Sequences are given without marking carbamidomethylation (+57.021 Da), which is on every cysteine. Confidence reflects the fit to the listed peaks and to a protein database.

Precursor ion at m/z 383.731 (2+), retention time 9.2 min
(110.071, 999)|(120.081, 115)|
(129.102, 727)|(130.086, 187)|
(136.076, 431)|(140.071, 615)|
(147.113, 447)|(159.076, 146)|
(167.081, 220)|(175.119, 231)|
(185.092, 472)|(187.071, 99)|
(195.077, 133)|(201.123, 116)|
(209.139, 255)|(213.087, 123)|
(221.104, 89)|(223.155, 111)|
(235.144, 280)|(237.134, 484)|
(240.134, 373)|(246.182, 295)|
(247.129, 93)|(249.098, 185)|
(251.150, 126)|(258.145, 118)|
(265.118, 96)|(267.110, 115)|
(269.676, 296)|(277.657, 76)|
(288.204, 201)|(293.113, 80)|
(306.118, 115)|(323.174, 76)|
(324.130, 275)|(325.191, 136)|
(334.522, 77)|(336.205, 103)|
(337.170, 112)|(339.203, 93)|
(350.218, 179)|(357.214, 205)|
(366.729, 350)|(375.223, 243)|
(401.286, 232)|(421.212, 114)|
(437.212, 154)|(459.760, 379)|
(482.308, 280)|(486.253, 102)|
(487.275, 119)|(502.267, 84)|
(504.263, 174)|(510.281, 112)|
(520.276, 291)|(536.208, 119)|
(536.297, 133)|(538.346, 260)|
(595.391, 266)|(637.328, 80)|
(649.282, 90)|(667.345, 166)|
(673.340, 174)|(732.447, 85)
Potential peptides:
* HVLVGNK - moderate
Precursor neutral mass: 765.447 Da
Peak annotations:
110.07 → immonium H
129.10 → y1-H2O
237.13 → b2
147.11 → y1
209.14 → a2
375.22 → p-NH3²⁺
130.09 → y1-NH3
350.22 → b3

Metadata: The sample analysed here came from Bos taurus. Experimental condition: strain: Holstein; material: rumen epithelium. Protein cleavage by trypsin. How were the spectra acquired? On Q Exactive HF, using HCD.